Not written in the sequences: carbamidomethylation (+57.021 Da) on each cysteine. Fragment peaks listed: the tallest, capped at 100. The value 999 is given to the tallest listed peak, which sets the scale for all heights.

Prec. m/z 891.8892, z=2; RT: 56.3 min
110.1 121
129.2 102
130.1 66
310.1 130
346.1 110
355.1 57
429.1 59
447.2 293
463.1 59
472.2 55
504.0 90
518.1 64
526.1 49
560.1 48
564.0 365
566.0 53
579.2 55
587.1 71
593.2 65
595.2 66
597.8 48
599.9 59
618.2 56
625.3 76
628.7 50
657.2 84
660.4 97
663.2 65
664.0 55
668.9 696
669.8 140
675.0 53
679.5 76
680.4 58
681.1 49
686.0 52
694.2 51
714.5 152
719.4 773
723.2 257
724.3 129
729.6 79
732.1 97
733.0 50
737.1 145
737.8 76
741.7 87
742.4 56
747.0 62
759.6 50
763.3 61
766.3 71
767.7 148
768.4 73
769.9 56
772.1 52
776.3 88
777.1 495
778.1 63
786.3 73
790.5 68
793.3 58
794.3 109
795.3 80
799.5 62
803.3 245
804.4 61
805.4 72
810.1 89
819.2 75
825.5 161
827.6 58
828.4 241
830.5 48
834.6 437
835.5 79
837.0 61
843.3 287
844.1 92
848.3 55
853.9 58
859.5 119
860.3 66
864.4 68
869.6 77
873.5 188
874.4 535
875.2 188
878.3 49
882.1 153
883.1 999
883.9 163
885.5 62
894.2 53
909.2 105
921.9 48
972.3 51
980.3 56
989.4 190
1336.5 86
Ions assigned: [(110.1, "immonium H"), (310.1, "y2"), (346.1, "b3"), (447.2, "y3"), (526.1, "b5-18"), (564.0, "y10(2+)"), (618.2, "y5"), (657.2, "b6"), (668.9, "y12(2+) or b13(2+)"), (719.4, "y13(2+)"), (766.3, "a7"), (776.3, "b7-18"), (777.1, "y14(2+)"), (786.3, "y7-17"), (794.3, "b7"), (803.3, "y7"), (804.4, "y7 iso1"), (825.5, "y15-18(2+)"), (834.6, "y15(2+)"), (874.4, "y8"), (875.2, "y8 iso1"), (883.1, "parent-18(2+)"), (909.2, "b8"), (972.3, "y9-17"), (980.3, "b9"), (989.4, "y9"), (1336.5, "b13")]
Shortlist: {"DDDTPLHDAANNGHYK": "firm"}
Mods: none
Chemical formula: C74H107N23O29
Calculated monoisotopic mass: 1781.7605 Da
Bonds covered: 10 of 15
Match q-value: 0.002
From protein: Ankyrin repeat domain-containing protein 11 (Ankrd11, E9Q4F7)
Protein positions: 233-248
Taxon: Mus musculus
Neutral mass: 1781.764 Da

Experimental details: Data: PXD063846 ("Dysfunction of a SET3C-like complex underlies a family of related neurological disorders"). This one is from Mus musculus. Conditions of this sample: material: cells; treatment: bait: wild-type EGFP-ANKRD11. The proteins underwent trypsin digestion. Fragmentation | HCD. Expect fragment mass errors of up to 0.5 m/z.